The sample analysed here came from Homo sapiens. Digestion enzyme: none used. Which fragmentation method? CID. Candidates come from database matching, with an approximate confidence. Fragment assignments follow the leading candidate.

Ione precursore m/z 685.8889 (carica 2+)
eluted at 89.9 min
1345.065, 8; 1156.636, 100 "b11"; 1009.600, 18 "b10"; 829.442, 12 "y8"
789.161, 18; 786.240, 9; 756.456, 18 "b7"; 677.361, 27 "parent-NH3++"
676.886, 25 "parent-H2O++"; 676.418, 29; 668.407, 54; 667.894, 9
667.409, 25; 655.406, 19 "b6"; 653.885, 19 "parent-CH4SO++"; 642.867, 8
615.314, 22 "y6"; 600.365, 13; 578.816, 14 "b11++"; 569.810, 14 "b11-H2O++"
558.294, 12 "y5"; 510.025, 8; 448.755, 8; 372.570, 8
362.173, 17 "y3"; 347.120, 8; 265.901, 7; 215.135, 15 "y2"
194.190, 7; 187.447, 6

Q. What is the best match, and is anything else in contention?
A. KLATQLTGPVM[Oxidation]PV [confident, 99%]

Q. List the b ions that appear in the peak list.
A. b6, b7, b10 and b11.